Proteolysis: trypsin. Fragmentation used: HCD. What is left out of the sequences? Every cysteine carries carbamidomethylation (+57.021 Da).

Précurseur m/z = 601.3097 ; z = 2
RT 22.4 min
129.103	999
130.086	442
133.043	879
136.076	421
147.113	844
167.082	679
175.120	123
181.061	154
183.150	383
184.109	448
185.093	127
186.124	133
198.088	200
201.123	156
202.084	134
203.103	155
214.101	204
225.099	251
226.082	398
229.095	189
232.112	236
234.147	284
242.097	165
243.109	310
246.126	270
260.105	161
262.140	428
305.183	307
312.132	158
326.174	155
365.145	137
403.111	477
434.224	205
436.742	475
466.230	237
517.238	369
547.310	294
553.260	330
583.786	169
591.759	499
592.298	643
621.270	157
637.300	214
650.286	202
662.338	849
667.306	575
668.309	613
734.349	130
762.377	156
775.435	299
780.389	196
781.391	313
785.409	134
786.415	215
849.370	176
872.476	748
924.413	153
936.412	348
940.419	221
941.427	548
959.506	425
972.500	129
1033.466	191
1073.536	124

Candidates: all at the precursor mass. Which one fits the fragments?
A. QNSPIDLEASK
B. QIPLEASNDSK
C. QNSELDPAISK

Answer: A, QNSPIDLEASK. Matches (b and y ions) = 10 for A, 3 for B and 7 for C.

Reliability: firm
Annotation:
y1	147.113
y2	234.147
y3	305.183
y4	434.224
y5	547.310
y6	662.338
y8	872.476
y8++	436.742
y9	959.506
b2	243.109
y1-H2O	129.103
y1-NH3	130.086
b2-H2O	225.099
b2-NH3	226.082
b3-H2O	312.132
b6-H2O	637.300
prec-H2O++	592.298
int. PID	326.174
Probable second peptide in the scan: QMCINSGFDK/2 at m/z 600.27, with b2 260.105, y2 262.140, y4 466.230, y5 553.260, y6 667.306, y7 780.389, y8 940.419